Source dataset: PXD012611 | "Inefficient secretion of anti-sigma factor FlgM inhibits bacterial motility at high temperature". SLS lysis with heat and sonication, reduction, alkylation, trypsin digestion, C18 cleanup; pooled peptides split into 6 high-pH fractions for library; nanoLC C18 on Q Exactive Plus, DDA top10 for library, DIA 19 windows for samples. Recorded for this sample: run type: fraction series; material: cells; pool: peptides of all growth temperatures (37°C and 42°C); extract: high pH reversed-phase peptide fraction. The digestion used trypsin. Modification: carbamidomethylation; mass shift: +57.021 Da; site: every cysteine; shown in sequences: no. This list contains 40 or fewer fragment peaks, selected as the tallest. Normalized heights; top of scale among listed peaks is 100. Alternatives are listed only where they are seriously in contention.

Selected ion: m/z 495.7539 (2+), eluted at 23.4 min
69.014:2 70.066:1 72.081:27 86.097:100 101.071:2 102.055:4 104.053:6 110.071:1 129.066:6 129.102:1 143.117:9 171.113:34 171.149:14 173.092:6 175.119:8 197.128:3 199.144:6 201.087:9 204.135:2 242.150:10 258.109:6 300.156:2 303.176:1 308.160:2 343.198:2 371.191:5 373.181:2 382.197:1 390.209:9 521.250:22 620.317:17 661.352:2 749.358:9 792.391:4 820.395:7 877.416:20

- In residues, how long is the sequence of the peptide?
  9 amino acid residues.

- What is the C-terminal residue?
  The residue is arginine (R).

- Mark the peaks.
  72.081 → imm V
86.097 → imm L/I
101.071 → imm Q
102.055 → imm E
104.053 → imm M
129.066 → internal GA
143.117 → a2
171.113 → b2
173.092 → internal AE-CO
175.119 → y1
201.087 → internal AE
242.150 → b3
258.109 → internal GAE
300.156 → internal AEV
303.176 → y2
343.198 → a4
371.191 → b4
373.181 → y3-NH3
390.209 → y3
521.250 → y4
620.317 → y5
749.358 → y6
820.395 → y7
877.416 → y8

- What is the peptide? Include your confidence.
  LGAEVMSQR - almost certain, 99%

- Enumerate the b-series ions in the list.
  b2, b3 and b4.

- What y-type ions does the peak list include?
  y1, y2, y3, y4, y5, y6, y7 and y8.

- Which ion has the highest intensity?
  m/z 86.097 is due to imm L/I, that is, the immonium ion of leucine or isoleucine.

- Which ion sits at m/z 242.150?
  m/z 242.150 is labelled b3, which refers to the first 3 residues (LGA), charge 1+.